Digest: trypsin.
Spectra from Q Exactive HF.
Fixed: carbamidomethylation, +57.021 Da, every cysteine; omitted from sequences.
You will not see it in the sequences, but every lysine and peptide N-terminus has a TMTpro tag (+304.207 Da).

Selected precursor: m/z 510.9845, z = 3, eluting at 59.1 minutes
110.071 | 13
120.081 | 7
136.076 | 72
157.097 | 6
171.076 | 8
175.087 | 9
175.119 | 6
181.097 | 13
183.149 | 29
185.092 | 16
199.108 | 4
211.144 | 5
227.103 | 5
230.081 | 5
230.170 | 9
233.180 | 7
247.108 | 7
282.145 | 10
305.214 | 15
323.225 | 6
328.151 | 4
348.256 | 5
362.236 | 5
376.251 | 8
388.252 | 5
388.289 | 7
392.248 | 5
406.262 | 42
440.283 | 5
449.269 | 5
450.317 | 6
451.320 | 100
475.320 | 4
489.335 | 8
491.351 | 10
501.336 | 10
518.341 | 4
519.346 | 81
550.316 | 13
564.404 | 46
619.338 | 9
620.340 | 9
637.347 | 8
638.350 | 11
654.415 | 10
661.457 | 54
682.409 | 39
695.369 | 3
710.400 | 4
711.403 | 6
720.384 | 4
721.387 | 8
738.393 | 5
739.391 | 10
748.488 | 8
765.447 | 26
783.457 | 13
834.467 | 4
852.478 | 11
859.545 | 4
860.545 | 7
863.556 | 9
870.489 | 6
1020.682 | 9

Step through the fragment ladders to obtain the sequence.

With m/z 510.9845 and charge 3+, the precursor has a neutral mass of 1529.932 Da.

y fragments, read from the C-terminus, starting with one water and one proton (19.018):
y1 451.320: +432.302 = K(+304.21)
y2 564.404: +113.084 = L/I
y3 661.457: +97.053 = P
y4 748.488: +87.031 = S
Delta mass, final y ion to intact peptide (MH+): 782.45 = an open gap

The b-ion series, read from the N-terminus, with a start of 1.007 (one proton):
b1 406.262: +405.255 = T with the terminal +304.21
b2 519.346: +113.084 = L/I
b3 682.409: +163.063 = Y
b4 783.457: +101.048 = T
b5 870.489: +87.032 = S
End of the b ladder to MH+ - H2O: 642.44 = an open gap

The peptide assignment is TIYTSPIK, for which the calculated mass is 1529.931 Da. Telling L from I takes more than these masses.

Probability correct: 99%
Fragment annotation:
- y1, 451.320
- y2, 564.404
- y3, 661.457
- y4, 748.488
- b1, 406.262
- b2, 519.346
- b3, 682.409
- b4, 783.457
- b5, 870.489
- b2-18, 501.336
- b4-18, 765.447
- b5-18, 852.478
- a2, 491.351
- a3, 654.415
- internal SP-28, 157.097
- internal PI-28, 183.149
- internal SP, 185.092
- internal PI, 211.144
- immonium Y, 136.076
- tag ion, 305.214